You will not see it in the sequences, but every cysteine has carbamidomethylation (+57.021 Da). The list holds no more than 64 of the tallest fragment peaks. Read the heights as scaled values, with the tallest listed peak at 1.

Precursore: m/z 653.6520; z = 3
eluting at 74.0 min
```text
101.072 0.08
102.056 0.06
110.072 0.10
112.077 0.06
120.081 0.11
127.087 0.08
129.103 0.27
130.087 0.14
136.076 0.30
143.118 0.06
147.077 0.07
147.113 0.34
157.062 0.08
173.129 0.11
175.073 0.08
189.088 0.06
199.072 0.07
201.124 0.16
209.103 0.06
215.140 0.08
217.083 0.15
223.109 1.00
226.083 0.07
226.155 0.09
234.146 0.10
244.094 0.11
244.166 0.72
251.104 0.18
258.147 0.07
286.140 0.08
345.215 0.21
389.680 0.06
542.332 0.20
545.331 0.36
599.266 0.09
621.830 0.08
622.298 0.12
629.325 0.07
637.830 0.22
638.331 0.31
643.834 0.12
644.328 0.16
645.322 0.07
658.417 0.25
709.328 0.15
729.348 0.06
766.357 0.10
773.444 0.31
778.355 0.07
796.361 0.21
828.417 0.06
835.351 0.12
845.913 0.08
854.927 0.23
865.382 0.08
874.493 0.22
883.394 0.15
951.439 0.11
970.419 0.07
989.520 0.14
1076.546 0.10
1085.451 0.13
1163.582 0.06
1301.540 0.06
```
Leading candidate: SYSRQSSSSDTDLSLTPK
Estimated probability: 0.99
Modifications: none
Calculated mass: 1957.9229 Da
Precursor error: +5.8 ppm
Matched intensity: 72%
Backbone bonds with an ion: 13 of 17
From protein: C2 domain-containing protein 5 (C2CD5, Q86YS7)
Measured neutral mass: 1957.934 Da
Residues the ladder does not order: S1-Y2, S3-Q5, S14-L15
Annotation:
```text
101.072 0.08 imm(Q)
102.056 0.06 ?
110.072 0.10 ?
112.077 0.06 ?
120.081 0.11 ?
127.087 0.08 ?
129.103 0.27 y1-H2O
130.087 0.14 y1-NH3
136.076 0.30 imm(Y)
143.118 0.06 ?
147.077 0.07 SS-CO internal
147.113 0.34 y1
157.062 0.08 SS-H2O internal
173.129 0.11 LS-CO internal
175.073 0.08 SS internal
189.088 0.06 DT-CO internal
199.072 0.07 DT-H2O internal
201.124 0.16 LS internal
209.103 0.06 ?
215.140 0.08 LT internal
217.083 0.15 DT internal
223.109 1.00 a2
226.083 0.07 ?
226.155 0.09 y2-H2O
234.146 0.10 ?
244.094 0.11 ?
244.166 0.72 y2
251.104 0.18 b2
258.147 0.07 ?
286.140 0.08 ?
345.215 0.21 y3
389.680 0.06 b7-H2O++
542.332 0.20 ?
545.331 0.36 y5
599.266 0.09 ?
621.830 0.08 ?
622.298 0.12 b5
629.325 0.07 ?
637.830 0.22 ?
638.331 0.31 ?
643.834 0.12 ?
644.328 0.16 ?
645.322 0.07 ?
658.417 0.25 y6
709.328 0.15 b6
729.348 0.06 ?
766.357 0.10 ?
773.444 0.31 y7
778.355 0.07 b7-H2O
796.361 0.21 b7
828.417 0.06 ?
835.351 0.12 ?
845.913 0.08 y16-H2O++
854.927 0.23 y16++
865.382 0.08 b8-H2O
874.493 0.22 y8
883.394 0.15 b8
951.439 0.11 ?
970.419 0.07 b9
989.520 0.14 y9
1076.546 0.10 y10
1085.451 0.13 b10
1163.582 0.06 y11
1301.540 0.06 b12
```

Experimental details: Source species: Homo sapiens. Sample conditions: material: colorectal tissue, microdissected cells (FFPE); clinical group: cancer. Digestion protease: trypsin. Peptide fragmentation: HCD.